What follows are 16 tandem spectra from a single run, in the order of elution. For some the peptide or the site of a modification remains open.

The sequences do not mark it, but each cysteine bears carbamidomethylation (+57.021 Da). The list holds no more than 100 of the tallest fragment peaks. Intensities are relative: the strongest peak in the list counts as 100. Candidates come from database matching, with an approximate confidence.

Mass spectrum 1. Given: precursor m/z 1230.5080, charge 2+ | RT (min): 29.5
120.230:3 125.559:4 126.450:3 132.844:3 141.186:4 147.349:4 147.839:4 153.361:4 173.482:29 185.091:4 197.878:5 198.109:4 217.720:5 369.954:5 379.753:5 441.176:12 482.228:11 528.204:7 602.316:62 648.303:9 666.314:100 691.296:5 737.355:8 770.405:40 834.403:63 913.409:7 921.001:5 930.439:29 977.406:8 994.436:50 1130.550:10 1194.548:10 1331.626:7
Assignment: GGAGNTSTSCGDSNSICPAPSTM[Oxidation]SK, 90%
Matched peaks:
185.09	int(PS)
441.18	b(6)-NH3
482.23	y(4)
528.20	b(7)-NH3
602.32	y(6)-CH4SO
648.30	y(6)-H2O
666.31	y(6)
737.36	y(7)
770.41	y(8)-CH4SO
834.40	y(8)
930.44	y(9)-CH4SO
977.41	y(9)-NH3
994.44	y(9)
1130.55	y(11)-CH4SO
1194.55	y(11)
1331.63	y(13)-CH4SO

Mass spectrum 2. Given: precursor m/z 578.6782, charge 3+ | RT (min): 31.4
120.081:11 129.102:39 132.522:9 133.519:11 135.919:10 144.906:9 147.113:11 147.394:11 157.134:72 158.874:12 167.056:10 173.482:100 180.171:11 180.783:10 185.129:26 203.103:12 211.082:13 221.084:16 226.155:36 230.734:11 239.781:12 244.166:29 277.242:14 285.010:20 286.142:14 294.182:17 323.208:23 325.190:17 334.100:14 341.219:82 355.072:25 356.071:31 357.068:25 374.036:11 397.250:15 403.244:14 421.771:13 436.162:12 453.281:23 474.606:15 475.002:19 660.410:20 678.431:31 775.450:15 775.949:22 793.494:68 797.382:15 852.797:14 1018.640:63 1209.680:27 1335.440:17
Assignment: ALTESTLPKPVQKPPK, 90%
Matched peaks:
129.10	y(1)-H2O
147.11	y(1)
157.13	a(2)
185.13	b(2)
226.16	y(2)-H2O
244.17	y(2)
323.21	y(3)-H2O
325.19	int(PVQ)
341.22	y(3)
397.25	y(7)^2
453.28	int(KPVQ)
660.41	y(12)^2
678.43	int(PKPVQK)
775.45	y(14)^2
775.95	y(14)^2+i
793.49	y(7)
1018.64	y(9)

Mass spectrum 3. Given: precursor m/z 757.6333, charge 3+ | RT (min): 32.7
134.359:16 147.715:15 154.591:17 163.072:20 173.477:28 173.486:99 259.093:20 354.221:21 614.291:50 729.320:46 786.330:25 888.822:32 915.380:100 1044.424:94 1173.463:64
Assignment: RSGPTDDGEEEM[Oxidation]EEDTVTNGS, 90%
Matched peaks:
163.07	y(2)
259.09	int(EE)
614.29	b(6)
729.32	b(7)
888.82	b(16)-H2O^2
915.38	b(9)
1044.42	b(10)
1173.46	b(11)

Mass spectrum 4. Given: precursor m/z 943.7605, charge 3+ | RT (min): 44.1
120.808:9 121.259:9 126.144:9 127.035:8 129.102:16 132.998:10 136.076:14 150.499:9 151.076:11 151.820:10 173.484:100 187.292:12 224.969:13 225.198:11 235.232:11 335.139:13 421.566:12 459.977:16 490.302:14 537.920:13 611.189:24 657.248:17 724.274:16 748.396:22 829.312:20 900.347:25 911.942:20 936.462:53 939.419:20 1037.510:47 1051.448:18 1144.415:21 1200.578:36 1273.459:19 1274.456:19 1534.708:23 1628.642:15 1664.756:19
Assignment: QKFM[Oxidation]CEVQVEGYNYTGMGNSTNKK, 90%
Matched peaks:
129.10	y(1)-H2O
136.08	immonium Y
335.14	int(GYN)
490.30	y(4)
748.40	y(7)
936.46	y(9)
939.42	b(7)
1037.51	y(10)
1200.58	y(11)
1534.71	y(14)

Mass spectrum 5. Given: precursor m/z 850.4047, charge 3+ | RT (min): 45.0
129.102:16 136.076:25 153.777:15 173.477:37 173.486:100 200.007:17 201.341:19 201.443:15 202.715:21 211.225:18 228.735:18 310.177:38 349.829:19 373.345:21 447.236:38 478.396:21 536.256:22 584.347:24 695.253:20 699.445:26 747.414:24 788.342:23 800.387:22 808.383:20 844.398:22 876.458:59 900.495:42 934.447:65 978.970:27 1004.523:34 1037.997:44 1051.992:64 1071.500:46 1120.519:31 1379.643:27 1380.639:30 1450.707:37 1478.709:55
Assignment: RLTVNYEQCASGVHGPEGFHYK, 90%
Matched peaks:
129.10	y(1)-H2O
136.08	immonium Y
310.18	y(2)
447.24	y(3)
536.26	y(9)^2
584.35	b(5)
747.41	b(6)
808.38	b(14)^2
844.40	prec-H2O^3
876.46	b(7)
934.45	y(8)
1004.52	b(8)
1051.99	b(19)^2
1071.50	y(9)
1120.52	b(20)^2
1379.64	b(12)
1380.64	b(12)+i
1450.71	a(13)
1478.71	b(13)

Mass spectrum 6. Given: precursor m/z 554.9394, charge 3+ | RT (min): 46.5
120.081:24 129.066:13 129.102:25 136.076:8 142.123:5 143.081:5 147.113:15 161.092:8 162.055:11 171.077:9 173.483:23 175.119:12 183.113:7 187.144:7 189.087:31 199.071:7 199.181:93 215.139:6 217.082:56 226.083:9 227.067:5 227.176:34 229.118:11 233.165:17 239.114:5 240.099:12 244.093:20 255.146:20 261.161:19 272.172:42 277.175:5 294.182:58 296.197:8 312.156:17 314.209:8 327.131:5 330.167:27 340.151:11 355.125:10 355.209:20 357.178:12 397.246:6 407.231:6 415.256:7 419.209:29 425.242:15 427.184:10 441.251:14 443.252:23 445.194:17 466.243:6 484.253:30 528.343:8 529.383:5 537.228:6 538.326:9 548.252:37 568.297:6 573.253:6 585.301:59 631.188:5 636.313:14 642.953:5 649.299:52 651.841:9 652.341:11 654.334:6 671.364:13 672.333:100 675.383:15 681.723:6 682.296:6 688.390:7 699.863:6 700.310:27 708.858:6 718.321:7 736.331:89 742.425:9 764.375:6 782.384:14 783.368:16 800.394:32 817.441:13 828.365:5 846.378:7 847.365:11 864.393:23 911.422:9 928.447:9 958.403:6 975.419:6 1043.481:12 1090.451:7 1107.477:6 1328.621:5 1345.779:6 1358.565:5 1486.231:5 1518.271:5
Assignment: LLSELDQQSTEM[Oxidation]PR, 99%
Matched peaks:
175.12	y(1)
199.18	a(2)
227.18	b(2)
255.15	y(2)-NH3
272.17	y(2)
296.20	b(3)-H2O
312.16	int(LSE-H2O)
314.21	b(3)
330.17	int(LSE)
355.21	y(3)-CH4SO
357.18	int(LDQ)
415.26	a(4)
419.21	y(3)
425.24	b(4)-H2O
443.25	b(4)
445.19	int(SELD)
484.25	y(4)-CH4SO
538.33	b(5)-H2O
548.25	y(4)
585.30	y(5)-CH4SO
649.30	y(5)
671.36	b(6)
672.33	y(6)-CH4SO
718.32	y(6)-H2O
736.33	y(6)
800.39	y(7)-CH4SO
846.38	y(7)-H2O
847.37	y(7)-NH3
864.39	y(7)
928.45	y(8)-CH4SO
975.42	y(8)-NH3
1043.48	y(9)-CH4SO
1090.45	y(9)-NH3
1107.48	y(9)

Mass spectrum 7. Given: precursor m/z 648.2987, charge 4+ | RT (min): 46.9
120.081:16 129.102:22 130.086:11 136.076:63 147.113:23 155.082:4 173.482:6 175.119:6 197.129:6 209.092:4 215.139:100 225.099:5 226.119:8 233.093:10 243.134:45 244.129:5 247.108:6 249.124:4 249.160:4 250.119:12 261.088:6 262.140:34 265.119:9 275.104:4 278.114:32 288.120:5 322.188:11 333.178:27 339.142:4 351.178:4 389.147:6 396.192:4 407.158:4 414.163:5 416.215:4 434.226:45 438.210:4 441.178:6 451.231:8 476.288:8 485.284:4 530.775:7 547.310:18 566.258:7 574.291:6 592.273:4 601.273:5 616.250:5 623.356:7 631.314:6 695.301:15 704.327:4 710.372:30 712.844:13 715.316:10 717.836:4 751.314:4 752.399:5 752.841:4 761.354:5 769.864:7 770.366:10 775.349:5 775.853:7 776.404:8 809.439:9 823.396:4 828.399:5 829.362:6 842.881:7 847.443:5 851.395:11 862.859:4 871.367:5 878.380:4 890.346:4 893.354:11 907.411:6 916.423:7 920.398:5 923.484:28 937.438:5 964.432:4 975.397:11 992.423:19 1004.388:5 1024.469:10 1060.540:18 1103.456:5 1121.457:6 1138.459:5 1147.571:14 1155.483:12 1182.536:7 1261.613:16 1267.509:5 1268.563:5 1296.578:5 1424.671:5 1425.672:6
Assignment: KVTFFEPGSGDENGTSNKEDEFR, 90%
Matched peaks:
120.08	immonium F
175.12	y(1)
226.12	y(3)^2
322.19	y(2)
451.23	y(3)
476.29	b(4)
566.26	y(4)
623.36	b(5)
695.30	y(5)
752.40	b(6)
775.35	b(15)-NH3^2
775.85	b(15)-NH3^2+i
823.40	y(6)
862.86	y(16)-NH3^2
871.37	y(16)^2
937.44	y(7)
1024.47	y(8)
1182.54	y(10)
1296.58	y(11)

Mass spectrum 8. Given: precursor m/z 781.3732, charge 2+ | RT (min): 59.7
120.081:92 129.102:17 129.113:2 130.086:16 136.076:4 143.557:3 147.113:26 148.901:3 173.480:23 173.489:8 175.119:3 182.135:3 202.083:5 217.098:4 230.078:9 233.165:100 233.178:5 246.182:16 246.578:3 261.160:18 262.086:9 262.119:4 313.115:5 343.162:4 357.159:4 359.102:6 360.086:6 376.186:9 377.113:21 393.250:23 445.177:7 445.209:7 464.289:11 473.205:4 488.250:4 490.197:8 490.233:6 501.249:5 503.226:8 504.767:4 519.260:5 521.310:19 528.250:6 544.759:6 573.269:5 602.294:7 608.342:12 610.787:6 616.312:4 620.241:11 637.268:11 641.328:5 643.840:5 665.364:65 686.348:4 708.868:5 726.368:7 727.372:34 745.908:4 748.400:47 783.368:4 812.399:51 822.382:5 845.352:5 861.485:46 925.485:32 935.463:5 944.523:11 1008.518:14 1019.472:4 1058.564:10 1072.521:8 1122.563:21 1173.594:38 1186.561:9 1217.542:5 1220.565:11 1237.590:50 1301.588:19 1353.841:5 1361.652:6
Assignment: FIDNM[Oxidation]LM[Oxidation]GSGAFVK, 99%
Matched peaks:
120.08	immonium F
129.10	y(1)-H2O
130.09	y(1)-NH3
147.11	y(1)
202.08	int(GSG)
230.08	int(DN)
233.17	a(2)
246.18	y(2)
261.16	b(2)
262.09	int(NM[Oxidation])
343.16	int(IDN)
376.19	b(3)
377.11	int(DNM[Oxidation])
393.25	y(3)
464.29	y(4)
473.21	b(4)-NH3
490.20	int(IDNM[Oxidation])
490.23	b(4)
521.31	y(5)
528.25	y(10)-NH3^2
573.27	b(5)-CH4SO
608.34	y(6)
620.24	b(5)-NH3
637.27	b(5)
665.36	y(7)
686.35	b(6)-CH4SO
748.40	y(8)-CH4SO
812.40	y(8)
861.49	y(9)-CH4SO
925.49	y(9)
1008.52	y(10)-CH4SO
1072.52	y(10)
1122.56	y(11)-CH4SO
1186.56	y(11)
1237.59	y(12)-CH4SO
1301.59	y(12)

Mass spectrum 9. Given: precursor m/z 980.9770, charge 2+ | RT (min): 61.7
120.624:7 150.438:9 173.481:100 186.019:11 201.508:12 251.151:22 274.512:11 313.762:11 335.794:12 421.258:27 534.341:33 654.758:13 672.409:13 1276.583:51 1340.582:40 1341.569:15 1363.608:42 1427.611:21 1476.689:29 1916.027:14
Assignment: GILHLSPDVYQEM[Oxidation]EASR, 60%
Matched peaks:
421.26	b(4)
534.34	b(5)
1276.58	y(11)-CH4SO
1340.58	y(11)
1363.61	y(12)-CH4SO
1427.61	y(12)
1476.69	y(13)-CH4SO

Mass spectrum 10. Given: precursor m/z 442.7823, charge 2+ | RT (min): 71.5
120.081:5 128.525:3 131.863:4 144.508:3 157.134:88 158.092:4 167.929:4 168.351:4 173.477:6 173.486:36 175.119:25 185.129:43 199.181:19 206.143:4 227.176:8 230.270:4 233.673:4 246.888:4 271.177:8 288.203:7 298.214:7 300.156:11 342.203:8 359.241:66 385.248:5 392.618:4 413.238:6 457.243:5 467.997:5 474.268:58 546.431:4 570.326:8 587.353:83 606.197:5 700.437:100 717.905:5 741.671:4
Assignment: ALLLDALR, 99%
Matched peaks:
157.13	a(2)
158.09	y(1)-NH3
175.12	y(1)
185.13	b(2)
199.18	int(LL-CO)
227.18	int(LL)
271.18	y(2)-NH3
288.20	y(2)
298.21	b(3)
300.16	int(LDA)
342.20	int(LLD)
359.24	y(3)
413.24	int(LLDA)
457.24	y(4)-NH3
474.27	y(4)
570.33	y(5)-NH3
587.35	y(5)
700.44	y(6)

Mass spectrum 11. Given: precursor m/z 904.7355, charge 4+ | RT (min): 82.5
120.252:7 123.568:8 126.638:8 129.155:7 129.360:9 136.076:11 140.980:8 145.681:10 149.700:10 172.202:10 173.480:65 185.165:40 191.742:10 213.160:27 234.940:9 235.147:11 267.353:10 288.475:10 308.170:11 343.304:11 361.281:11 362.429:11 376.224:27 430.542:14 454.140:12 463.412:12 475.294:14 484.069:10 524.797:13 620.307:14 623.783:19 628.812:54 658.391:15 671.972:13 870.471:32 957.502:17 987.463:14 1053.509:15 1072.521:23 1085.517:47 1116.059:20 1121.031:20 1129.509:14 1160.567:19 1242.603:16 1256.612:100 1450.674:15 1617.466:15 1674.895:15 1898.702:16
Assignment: VIYVLPM[Oxidation]LTIKEDKGTGVVTSVPSDSPDDIAALR, 60%
Matched peaks:
136.08	immonium Y
185.17	a(2)
213.16	b(2)
376.22	b(3)
475.29	b(4)
628.81	y(12)^2
658.39	y(6)
870.47	y(8)
957.50	y(9)
1072.52	y(10)
1256.61	y(12)

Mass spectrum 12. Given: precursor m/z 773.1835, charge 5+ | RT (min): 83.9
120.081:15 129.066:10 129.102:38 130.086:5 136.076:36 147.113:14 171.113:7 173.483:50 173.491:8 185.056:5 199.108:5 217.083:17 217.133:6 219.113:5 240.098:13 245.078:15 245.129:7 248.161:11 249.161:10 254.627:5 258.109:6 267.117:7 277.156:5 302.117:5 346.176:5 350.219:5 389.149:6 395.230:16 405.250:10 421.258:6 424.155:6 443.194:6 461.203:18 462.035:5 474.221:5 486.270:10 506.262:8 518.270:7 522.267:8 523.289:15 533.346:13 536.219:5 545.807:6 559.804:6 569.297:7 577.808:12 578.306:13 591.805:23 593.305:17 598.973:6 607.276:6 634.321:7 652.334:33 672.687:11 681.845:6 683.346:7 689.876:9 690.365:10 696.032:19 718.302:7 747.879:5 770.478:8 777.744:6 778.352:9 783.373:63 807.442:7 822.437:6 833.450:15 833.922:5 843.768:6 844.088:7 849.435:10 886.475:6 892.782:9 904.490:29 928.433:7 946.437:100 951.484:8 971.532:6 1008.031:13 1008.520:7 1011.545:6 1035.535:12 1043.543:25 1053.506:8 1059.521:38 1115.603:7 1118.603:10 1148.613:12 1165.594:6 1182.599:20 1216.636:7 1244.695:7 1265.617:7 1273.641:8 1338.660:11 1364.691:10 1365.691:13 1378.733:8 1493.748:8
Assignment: KYLKPSGNM[Oxidation]FPTIGDVHLAPFTDEQLYMEQFTK, 98%
Matched peaks:
120.08	immonium F
129.10	y(1)-H2O
130.09	y(1)-NH3
136.08	immonium Y
147.11	y(1)
171.11	int(IG)
199.11	int(PT)
217.08	int(TD)
217.13	int(FP-CO)
240.10	int(EQ-H2O)
245.08	int(DE)
245.13	int(FP)
248.16	y(2)
249.16	int(YL-CO)
258.11	int(EQ)
277.16	int(YL)
346.18	int(FPT)
350.22	int(VHL)
389.15	int(MEQ)
395.23	y(3)
405.25	b(3)
421.26	int(VHLA)
424.16	int(YME)
461.20	int(PFTD)
506.26	y(4)-NH3
518.27	b(9)^2
523.29	y(4)
533.35	b(4)
536.22	int(MEQF)
591.81	b(10)^2
634.32	y(5)-H2O
652.33	y(5)
681.85	b(12)-H2O^2
696.03	b(19)^3
718.30	int(PFTDEQ)
783.37	y(6)
849.44	b(23)^3
928.43	y(7)-H2O
946.44	y(7)
951.48	b(17)^2
971.53	b(9)-CH4SO
1008.03	b(18)^2
1035.54	b(9)
1043.54	b(19)^2
1059.52	y(8)
1118.60	b(10)-CH4SO
1182.60	b(10)
1273.64	b(23)^2

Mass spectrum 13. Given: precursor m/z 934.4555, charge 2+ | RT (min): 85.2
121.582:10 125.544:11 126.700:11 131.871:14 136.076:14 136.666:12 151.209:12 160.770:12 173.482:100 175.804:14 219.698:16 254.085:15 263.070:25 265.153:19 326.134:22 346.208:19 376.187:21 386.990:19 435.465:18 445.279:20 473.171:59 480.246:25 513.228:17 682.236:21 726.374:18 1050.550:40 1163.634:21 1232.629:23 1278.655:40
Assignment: EVDM[Oxidation]VDITEDFLVQAK, 90%
Matched peaks:
326.13	b(3)-H2O
346.21	y(3)
376.19	int(DFL)
445.28	y(4)
473.17	b(4)-H2O
1050.55	y(9)
1163.63	y(10)
1278.66	y(11)

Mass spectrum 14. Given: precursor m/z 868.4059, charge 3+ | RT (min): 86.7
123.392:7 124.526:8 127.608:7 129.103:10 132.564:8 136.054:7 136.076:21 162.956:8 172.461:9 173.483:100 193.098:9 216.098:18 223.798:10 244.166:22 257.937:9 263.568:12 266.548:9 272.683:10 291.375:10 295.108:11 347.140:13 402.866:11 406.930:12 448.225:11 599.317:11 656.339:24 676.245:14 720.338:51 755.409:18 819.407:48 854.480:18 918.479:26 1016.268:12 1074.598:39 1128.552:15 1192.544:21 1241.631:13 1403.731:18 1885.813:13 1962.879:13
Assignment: SQMESMLISGYALNCVVGSQGM[Oxidation]PK, 90%
Matched peaks:
129.10	y(1)-H2O
136.08	immonium Y
216.10	b(2)
244.17	y(2)
347.14	b(3)
448.23	y(4)
599.32	y(6)-CH4SO
656.34	y(7)-CH4SO
676.25	b(6)-H2O
720.34	y(7)
755.41	y(8)-CH4SO
819.41	y(8)
854.48	y(9)-CH4SO
918.48	y(9)
1128.55	y(11)-CH4SO
1192.54	y(11)
1241.63	y(12)-CH4SO

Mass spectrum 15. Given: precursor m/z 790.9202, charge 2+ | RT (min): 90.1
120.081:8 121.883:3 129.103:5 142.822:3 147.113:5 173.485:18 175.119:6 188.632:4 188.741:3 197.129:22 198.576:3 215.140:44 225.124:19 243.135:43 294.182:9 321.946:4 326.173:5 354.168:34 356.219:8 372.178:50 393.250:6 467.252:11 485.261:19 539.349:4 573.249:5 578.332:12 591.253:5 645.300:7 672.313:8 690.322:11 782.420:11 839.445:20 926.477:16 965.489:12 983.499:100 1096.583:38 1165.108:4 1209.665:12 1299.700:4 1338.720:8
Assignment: EIELIGSGGFGQVFK, 99%
Matched peaks:
120.08	immonium F
129.10	y(1)-H2O
147.11	y(1)
215.14	a(2)
225.12	b(2)-H2O
243.14	b(2)
294.18	y(2)
354.17	b(3)-H2O
356.22	int(IEL)
372.18	b(3)
393.25	y(3)
467.25	b(4)-H2O
485.26	b(4)
578.33	y(5)
782.42	y(7)
839.45	y(8)
926.48	y(9)
965.49	y(10)-H2O
983.50	y(10)
1096.58	y(11)
1209.67	y(12)
1338.72	y(13)

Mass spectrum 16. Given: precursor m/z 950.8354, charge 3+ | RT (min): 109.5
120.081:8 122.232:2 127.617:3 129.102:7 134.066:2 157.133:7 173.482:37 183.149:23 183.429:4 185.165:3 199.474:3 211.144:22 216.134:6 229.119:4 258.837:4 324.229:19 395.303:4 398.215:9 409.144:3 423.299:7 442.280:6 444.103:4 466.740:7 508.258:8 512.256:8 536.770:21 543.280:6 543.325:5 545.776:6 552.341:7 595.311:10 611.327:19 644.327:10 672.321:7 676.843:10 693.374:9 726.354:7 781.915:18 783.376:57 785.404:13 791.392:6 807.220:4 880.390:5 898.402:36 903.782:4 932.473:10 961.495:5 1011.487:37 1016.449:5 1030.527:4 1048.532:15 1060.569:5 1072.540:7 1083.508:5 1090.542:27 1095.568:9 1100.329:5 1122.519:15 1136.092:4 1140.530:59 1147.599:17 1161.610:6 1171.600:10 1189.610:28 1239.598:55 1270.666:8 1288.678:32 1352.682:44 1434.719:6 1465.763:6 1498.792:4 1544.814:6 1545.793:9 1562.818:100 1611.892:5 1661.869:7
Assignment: RPGPWSEPSVGTTLVPASEPPFIMAVK, 60%
Matched peaks:
120.08	immonium F
129.10	y(1)-H2O
595.31	y(11)^2
676.84	b(13)^2
693.37	y(13)^2
1171.60	y(11)-H2O
1189.61	y(11)
1270.67	y(24)^2
1352.68	b(13)
1465.76	b(14)
1661.87	b(16)

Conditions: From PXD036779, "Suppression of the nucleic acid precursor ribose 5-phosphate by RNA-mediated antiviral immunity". Source species: Homo sapiens. Recorded for this sample: strain: HEK293 (PKR suppressed); material: cells; time: 48 h after transfection; extract: GFP-Trap pull-down, tryptic digest. Peptides were produced with trypsin as the protease. Instrument = Orbitrap Fusion.